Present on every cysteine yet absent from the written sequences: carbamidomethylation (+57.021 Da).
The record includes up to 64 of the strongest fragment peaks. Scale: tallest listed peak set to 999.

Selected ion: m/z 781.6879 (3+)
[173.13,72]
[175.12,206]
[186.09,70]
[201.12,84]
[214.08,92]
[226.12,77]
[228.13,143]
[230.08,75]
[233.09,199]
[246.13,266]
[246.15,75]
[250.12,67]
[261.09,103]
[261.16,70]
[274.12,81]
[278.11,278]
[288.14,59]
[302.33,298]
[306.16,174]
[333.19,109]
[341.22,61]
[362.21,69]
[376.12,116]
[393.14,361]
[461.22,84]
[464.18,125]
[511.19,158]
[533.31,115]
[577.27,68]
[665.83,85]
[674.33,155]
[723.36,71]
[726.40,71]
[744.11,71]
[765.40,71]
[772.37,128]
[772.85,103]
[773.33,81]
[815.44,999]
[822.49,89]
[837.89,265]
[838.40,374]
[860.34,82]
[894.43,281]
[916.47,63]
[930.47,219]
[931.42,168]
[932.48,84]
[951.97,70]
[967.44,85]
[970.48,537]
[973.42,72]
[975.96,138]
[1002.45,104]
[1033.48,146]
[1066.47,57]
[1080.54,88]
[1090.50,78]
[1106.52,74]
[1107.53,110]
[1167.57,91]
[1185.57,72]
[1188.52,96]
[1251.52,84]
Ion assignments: 175.12: y1, 333.19: y3, 533.31: y5, 815.44: y8, 930.47: y9, 665.83: y13++, 723.36: y14++, 837.89: y16++, 894.43: y17++, 975.96: y18++, 1033.48: y19++, 1090.50: y20++, 278.11: b2, 393.14: b3, 772.37: y15-NH3++, 967.44: y18-NH3++, 261.09: b2-NH3, 376.12: b3-NH3, 250.12: a2, 173.13: int. SI-CO, 186.09: int. GQ, 201.12: int. SI, 228.13: int. LN, 230.08: int. ND
Possible sequences:
* YNDYLNDDASNKDPGQSIASR: very high, 99%
Modifications: none; Calculated mass: 2342.0411 Da; Mass error: +0.3 ppm; Explained intensity: 47%; Bonds covered: 12 of 20; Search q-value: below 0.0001; Precursor neutral mass: 2342.042 Da

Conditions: Sample species: Giardia duodenalis assemblage B. The sample: strain: WBC6; material: trophozoites; genotype: wild type (untransfected); medium: modified TYI-S-33. Proteins were digested with trypsin. Mass spectrometer: Q Exactive HF. Fragmentation method: HCD.